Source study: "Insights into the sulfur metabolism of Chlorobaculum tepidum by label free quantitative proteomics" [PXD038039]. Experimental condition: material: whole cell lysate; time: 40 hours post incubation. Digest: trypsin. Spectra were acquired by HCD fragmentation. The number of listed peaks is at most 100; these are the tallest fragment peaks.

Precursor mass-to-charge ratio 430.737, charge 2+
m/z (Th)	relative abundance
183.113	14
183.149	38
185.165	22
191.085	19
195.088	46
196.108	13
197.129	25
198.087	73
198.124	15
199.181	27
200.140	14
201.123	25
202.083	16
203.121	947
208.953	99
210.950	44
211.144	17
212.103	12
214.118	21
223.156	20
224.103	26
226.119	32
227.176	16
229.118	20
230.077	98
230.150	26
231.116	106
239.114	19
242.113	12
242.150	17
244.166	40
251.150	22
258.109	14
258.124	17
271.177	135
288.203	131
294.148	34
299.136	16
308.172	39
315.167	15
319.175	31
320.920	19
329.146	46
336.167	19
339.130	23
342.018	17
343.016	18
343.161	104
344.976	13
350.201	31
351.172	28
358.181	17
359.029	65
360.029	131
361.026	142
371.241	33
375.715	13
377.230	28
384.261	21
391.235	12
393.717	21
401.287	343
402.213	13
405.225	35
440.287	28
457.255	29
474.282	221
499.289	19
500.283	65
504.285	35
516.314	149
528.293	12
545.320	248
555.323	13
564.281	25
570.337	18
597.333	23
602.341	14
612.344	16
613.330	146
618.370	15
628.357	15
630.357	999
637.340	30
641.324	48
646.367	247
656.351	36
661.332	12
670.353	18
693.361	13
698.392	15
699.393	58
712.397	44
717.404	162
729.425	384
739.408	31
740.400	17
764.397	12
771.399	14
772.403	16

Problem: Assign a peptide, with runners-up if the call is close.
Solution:
1. MVNDILR: 0.99

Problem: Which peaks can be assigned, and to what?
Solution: 199.181 -> int. IL-CO | 201.123 -> int. DI-CO | 202.083 -> int. ND-CO | 203.121 -> a2 | 214.118 -> int. VN | 227.176 -> int. IL | 229.118 -> int. DI | 230.077 -> int. ND | 231.116 -> b2 | 271.177 -> y2-NH3 | 288.203 -> y2 | 329.146 -> int. VND | 343.161 -> int. NDI | 384.261 -> y3-NH3 | 401.287 -> y3 | 499.289 -> y4-NH3 | 516.314 -> y4 | 612.344 -> y5-H2O | 613.330 -> y5-NH3 | 630.357 -> y5 | 712.397 -> y6-NH3 | 729.425 -> y6
Probably mixed in: GSATAWLR, 2+, precursor 431.23. Ions: 474.282 -> y3 | 545.320 -> y4 | 646.367 -> y5 | 717.404 -> y6